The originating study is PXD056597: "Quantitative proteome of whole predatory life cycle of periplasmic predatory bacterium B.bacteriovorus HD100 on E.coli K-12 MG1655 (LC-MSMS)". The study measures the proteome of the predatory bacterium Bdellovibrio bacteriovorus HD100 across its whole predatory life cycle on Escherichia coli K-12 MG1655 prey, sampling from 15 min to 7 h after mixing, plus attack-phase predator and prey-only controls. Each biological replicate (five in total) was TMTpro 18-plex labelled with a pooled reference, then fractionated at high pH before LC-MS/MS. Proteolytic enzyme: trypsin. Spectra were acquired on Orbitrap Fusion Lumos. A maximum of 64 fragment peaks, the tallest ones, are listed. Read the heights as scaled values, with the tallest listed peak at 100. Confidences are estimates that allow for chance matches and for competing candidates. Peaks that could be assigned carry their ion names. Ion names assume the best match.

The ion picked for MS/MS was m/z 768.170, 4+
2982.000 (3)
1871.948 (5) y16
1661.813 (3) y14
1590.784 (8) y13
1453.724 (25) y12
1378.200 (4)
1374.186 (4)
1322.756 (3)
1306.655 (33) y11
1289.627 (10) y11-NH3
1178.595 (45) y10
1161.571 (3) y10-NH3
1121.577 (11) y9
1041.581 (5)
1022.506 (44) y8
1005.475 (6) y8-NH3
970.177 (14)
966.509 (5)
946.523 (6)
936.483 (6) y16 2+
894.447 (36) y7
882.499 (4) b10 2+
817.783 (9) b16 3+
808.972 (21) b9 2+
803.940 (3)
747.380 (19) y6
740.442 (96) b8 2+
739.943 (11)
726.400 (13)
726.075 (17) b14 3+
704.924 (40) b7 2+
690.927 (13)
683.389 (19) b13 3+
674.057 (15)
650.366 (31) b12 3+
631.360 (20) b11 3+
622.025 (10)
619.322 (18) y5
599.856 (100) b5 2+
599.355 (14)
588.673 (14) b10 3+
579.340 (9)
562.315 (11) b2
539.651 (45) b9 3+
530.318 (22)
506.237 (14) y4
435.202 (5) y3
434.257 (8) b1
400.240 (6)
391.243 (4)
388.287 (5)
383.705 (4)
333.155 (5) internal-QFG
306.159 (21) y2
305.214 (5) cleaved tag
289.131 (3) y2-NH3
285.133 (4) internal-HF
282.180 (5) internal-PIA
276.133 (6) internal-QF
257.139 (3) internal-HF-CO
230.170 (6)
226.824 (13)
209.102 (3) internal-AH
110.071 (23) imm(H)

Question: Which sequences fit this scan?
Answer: [TMTpro]-EQFGK[TMTpro]PIAHFQGVQFQLAEMR, probability 0.99

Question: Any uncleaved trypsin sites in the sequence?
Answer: Missed sites: 0.